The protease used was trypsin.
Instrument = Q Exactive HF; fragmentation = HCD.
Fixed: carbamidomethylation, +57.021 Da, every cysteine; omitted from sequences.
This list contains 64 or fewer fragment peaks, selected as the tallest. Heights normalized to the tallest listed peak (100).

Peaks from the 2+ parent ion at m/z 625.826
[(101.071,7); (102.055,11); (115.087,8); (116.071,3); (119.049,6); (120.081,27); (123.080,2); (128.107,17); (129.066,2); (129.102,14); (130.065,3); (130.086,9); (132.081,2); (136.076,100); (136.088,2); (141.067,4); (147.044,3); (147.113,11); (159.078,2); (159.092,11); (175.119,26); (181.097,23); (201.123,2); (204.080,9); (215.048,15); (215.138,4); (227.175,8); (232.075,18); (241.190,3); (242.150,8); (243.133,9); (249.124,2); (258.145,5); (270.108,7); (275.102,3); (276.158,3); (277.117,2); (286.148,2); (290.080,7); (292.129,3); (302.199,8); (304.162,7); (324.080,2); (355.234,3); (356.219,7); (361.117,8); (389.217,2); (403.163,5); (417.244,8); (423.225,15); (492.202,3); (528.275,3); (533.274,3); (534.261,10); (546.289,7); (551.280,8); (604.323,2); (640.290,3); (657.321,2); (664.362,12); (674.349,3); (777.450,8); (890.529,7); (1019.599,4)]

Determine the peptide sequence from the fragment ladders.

The precursor ion (m/z 625.826, charge 2+) has a neutral mass of 1249.637 Da.

Take water plus a proton (19.018) as the start and read the y series from the C-terminus:
y1 147.113: +128.095 = K
y2 276.158: +129.045 = E
y3 423.225: +147.067 = F
y4 551.280: +128.055 = Q
y5 664.362: +113.082 = L/I
y6 777.450: +113.088 = L/I
y7 890.529: +113.079 = L/I
Subtracting the last y ion from MH+: 360.12 = an unassigned stretch

b ions, from the N-terminus, starting at a proton (1.007):
b2 232.075: +231.068 = possibly A + C(+57.02) (order not shown)
b3 361.117: +129.042 = E

So far the sequence reads {231.068}ELLLQFEK, with masses in place of the unread parts. I and L are not distinguished.

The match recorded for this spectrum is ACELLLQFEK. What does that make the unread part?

The gap of 231.068 is AC[Carbamidomethyl], calculated 231.068.
The whole peptide comes to 1249.638 Da, against 1249.637 measured.

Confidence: 99%
Ions assigned:
120.081: imm F
232.075: b2
423.225: y3
129.102: y1-H2O
664.362: y5
147.113: y1
102.055: imm E
534.261: y4-NH3
130.086: y1-NH3
204.080: a2
361.117: b3
777.450: y6
551.280: y4
101.071: imm Q
356.219: int. ELL
890.529: y7
403.163: int. CEL
258.145: y2-H2O
355.234: int. LLQ
533.274: y4-H2O
276.158: y2
389.217: int. LQF